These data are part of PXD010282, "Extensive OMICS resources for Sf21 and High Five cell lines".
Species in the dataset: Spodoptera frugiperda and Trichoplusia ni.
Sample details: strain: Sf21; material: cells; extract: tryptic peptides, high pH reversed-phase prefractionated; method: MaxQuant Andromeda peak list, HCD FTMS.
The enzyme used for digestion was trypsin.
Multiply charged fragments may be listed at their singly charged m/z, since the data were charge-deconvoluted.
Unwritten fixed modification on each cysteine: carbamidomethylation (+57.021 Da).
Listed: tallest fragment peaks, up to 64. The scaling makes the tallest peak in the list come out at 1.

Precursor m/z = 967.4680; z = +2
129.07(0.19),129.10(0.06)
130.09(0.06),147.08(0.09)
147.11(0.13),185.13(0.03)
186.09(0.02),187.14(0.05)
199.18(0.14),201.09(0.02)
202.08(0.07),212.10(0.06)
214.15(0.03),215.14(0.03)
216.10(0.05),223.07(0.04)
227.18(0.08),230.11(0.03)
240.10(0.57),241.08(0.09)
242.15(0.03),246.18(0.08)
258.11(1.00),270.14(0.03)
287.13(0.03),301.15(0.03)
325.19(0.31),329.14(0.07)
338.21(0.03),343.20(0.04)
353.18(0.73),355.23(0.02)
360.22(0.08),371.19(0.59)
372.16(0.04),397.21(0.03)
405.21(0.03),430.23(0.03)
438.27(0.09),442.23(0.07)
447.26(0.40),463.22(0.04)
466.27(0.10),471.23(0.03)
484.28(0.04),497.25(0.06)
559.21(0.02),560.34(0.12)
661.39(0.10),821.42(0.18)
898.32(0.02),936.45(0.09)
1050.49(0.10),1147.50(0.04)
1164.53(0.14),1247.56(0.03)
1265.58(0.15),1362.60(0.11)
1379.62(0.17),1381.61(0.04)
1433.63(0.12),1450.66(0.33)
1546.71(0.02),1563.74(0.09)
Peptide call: EQIIANTNNDCTISNVK (secure)
Mods: only the fixed ones
Chemical formula: C78H132N24O31S
Theoretical neutral mass: 1932.9211 Da
Mass error: +0.2 ppm
Bonds covered: 15 of 16
Stretches of unproven order: E1-Q2
Peak identities:
129.10 y1-H2O
130.09 y1-NH3
147.11 y1
185.13 internal IA
186.09 internal AN
187.14 internal TI-CO
199.18 internal II-CO
202.08 internal SN
214.15 internal QI-CO
215.14 internal TI
216.10 internal NT
227.18 internal II
230.11 a2
240.10 b2-H2O
241.08 b2-NH3
242.15 internal QI
246.18 y2
258.11 b2
287.13 internal ANT
301.15 internal SNV
343.20 a3
353.18 b3-H2O
355.23 internal QII
360.22 y3
371.19 b3
430.23 y4-NH3
447.26 y4
466.27 b4-H2O
484.28 b4
560.34 y5
661.39 y6
821.42 y7
936.45 y8
1050.49 y9
1147.50 y10-NH3
1164.53 y10
1247.56 y11-H2O
1265.58 y11
1362.60 y12-NH3
1379.62 y12
1433.63 y13-NH3
1450.66 y13
1546.71 y14-NH3
1563.74 y14